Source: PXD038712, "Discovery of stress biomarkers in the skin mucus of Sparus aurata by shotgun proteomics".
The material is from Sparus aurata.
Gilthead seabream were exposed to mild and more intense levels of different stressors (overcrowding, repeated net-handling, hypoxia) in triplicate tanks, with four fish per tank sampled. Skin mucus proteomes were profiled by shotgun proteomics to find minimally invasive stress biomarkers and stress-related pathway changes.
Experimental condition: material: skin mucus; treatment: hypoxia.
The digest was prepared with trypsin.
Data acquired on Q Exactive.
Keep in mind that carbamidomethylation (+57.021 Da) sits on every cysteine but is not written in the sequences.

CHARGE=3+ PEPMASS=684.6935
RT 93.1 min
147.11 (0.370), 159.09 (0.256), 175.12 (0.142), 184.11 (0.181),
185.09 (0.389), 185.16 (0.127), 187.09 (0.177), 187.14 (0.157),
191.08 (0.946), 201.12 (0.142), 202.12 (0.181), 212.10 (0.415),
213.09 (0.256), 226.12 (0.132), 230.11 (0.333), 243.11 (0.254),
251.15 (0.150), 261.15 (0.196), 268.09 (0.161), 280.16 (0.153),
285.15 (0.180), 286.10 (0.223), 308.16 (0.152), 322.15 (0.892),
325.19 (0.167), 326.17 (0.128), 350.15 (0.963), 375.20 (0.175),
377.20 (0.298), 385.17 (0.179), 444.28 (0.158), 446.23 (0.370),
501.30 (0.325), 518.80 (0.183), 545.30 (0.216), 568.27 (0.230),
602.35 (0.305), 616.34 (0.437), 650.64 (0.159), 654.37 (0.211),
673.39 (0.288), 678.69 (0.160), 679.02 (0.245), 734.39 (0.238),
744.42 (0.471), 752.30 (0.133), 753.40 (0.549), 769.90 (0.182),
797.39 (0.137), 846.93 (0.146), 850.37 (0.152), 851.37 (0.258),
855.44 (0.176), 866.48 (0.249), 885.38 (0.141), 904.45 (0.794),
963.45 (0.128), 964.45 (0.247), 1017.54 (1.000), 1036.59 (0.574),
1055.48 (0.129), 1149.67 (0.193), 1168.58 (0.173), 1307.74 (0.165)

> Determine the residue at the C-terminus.
It is lysine (K).

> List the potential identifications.
QTIGNACGTIGLIHAVANNK [0.99]

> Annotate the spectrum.
147.11 [y1], 202.12 [a2], 212.10 [b2-H2O], 213.09 [b2-NH3], 230.11 [b2], 243.11 [internal GNA], 251.15 [internal IH], 261.15 [y2], 285.15 [internal IGN], 325.19 [b3-H2O], 326.17 [b3-NH3], 375.20 [y3], 377.20 [y7++], 446.23 [y4], 518.80 [y10++], 545.30 [y5], 568.27 [b6-NH3], 616.34 [y6], 654.37 [y13++], 678.69 [precursor-H2O+++], 679.02 [precursor-NH3+++], 734.39 [y14++], 753.40 [y7], 769.90 [y15++], 846.93 [y17-NH3++], 855.44 [y17++], 866.48 [y8], 885.38 [b9-H2O], 1036.59 [y10], 1055.48 [b11-H2O], 1149.67 [y11], 1168.58 [b12-H2O], 1307.74 [y13]

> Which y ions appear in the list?
y1, y2, y3, y4, y5, y6, y7, y8, y10, y11, y13, y14, y15 and y17.

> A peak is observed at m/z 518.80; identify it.
The annotation at m/z 518.80 is y10++, which stands for the last 10 residues (GLIHAVANNK), charge 2+.

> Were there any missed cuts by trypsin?
No missed sites.